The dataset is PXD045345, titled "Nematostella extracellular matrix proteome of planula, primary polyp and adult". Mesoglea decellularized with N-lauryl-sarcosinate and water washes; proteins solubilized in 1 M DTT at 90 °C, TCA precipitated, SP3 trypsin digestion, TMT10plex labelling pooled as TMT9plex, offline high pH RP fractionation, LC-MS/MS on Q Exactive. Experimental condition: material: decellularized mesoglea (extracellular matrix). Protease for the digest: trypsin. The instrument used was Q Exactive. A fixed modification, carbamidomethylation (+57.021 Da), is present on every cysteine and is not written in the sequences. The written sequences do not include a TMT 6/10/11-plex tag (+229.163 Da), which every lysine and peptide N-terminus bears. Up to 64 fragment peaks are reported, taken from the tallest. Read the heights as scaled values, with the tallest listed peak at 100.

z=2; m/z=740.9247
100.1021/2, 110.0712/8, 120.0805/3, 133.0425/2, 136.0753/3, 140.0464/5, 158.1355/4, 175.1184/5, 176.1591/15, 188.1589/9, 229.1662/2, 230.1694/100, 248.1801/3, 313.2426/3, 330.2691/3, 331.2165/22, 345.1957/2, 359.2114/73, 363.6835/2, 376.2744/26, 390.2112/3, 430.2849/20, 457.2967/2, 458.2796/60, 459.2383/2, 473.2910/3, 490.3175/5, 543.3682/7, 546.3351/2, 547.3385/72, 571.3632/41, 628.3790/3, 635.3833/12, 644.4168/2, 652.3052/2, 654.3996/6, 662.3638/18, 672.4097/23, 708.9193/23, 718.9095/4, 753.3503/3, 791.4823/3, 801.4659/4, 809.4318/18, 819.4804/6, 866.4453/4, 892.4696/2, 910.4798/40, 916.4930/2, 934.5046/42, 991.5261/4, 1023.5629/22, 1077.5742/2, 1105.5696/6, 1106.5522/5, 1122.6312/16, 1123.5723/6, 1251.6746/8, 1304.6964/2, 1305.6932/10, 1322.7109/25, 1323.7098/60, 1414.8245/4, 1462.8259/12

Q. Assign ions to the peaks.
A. 120.0805: imm. F, 230.1694: cleaved tag, 331.2165: a1+, 359.2114: b1+, 376.2744: y1+, 430.2849: a2+, 458.2796: b2+, 473.2910: y2-NH3+, 490.3175: y2+, 543.3682: a3+, 547.3385: y3+, 571.3632: b3+, 644.4168: a4+, 654.3996: b4-H2O+, 662.3638: y4+, 672.4097: b4+, 791.4823: a5+, 801.4659: b5-H2O+, 809.4318: y5+, 819.4804: b5+, 892.4696: y6-H2O+, 910.4798: y6+, 916.4930: b6-H2O+, 934.5046: b6+, 991.5261: b7+, 1023.5629: y7+, 1077.5742: a8+, 1105.5696: b8+, 1122.6312: y8+

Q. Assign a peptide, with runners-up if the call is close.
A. EVITFDGNK (99%)

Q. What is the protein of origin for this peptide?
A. Beta-sarcoglycan (NEMVEDRAFT_v1g242600, A7S3G6), residues 221 to 229.

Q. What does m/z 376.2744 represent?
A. The ion at m/z 376.2744 is y1+, corresponding to the last residue (K), charge 1+.

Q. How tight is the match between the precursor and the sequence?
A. A theoretical m/z of 740.9242 puts the error at +0.6 ppm.

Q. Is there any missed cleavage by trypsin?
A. No missed sites.